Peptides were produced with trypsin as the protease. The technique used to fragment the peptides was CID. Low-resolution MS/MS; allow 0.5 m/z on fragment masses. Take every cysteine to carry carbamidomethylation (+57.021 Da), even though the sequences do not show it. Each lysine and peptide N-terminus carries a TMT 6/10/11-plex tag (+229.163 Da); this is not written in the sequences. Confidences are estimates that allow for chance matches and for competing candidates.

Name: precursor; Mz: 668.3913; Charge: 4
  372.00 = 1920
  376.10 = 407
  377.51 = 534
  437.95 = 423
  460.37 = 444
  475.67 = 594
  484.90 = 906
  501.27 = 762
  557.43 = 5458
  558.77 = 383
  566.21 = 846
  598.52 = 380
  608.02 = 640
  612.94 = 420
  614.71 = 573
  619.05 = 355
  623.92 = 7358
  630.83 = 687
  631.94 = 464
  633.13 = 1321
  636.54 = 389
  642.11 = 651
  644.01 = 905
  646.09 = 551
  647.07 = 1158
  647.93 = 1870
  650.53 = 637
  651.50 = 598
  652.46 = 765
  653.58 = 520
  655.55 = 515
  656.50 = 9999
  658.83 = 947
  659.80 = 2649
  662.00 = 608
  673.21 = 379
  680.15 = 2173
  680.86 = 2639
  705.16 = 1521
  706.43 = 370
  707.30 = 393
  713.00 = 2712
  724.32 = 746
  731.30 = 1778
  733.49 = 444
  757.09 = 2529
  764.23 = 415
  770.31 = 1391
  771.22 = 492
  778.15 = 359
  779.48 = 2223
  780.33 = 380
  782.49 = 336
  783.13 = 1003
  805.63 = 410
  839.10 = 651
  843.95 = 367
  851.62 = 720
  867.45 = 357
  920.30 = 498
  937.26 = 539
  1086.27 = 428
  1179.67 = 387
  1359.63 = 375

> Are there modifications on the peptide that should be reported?
No, none to report.

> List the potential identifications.
RDPGVITYDLPTPPGEKK, probability 99%

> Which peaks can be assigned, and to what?
733.49  y2
557.43  y6²⁺
656.50  y8²⁺
713.00  y9²⁺
501.27  b2
598.52  b3
655.55  b4
484.90  b7²⁺
566.21  b8²⁺
623.92  b9²⁺
1359.63  b10
680.86  b10²⁺
779.48  b12²⁺
770.31  y10²⁺ or b12-H2O²⁺